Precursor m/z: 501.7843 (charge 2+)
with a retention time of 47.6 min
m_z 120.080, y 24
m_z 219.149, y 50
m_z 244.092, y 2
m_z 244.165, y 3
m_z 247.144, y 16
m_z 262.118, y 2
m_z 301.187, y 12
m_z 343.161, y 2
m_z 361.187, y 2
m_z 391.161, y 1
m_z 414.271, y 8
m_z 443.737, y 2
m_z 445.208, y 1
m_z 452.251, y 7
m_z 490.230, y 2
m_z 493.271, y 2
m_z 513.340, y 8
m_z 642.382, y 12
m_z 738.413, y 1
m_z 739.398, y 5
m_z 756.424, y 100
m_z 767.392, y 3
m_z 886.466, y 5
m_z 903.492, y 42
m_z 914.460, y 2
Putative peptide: VFNEVLGPK
Confidence: 99%
Other possibilities: -
Formula: C47H75N11O13
Calculated mass: 1001.5546 Da
Error: -0.5 ppm
Share of listed intensity explained: 98%
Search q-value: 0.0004
Measured neutral mass: 1001.554 Da
Residues the ladder does not order: P8-K9
Interpreted peaks:
- y7, 756.424
- a2, 219.149
- y8, 903.492
- imm(F), 120.080
- b2, 247.144
- y6, 642.382
- y3, 301.187
- y4, 414.271
- y5, 513.340
- y8++, 452.251
- y7-NH3, 739.398
- y8-NH3, 886.466
- y2, 244.165
- internal-FN, 262.118
- internal-NEV, 343.161
- internal-NE, 244.092
- b3, 361.187
- y8-NH3++, 443.737
- b4, 490.230
- precursor-NH3++, 493.271
- y7-H2O, 738.413
- internal-FNE, 391.161

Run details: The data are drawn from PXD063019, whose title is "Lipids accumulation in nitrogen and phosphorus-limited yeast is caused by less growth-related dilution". The study's record names Yarrowia lipolytica and Rhodotorula toruloides. Conditions of this sample: strain: IFO0880; material: cells; method: label-free data-dependent acquisition, Orbitrap Fusion Lumos. Protease for the digest: trypsin. Ion dissociation was performed by HCD.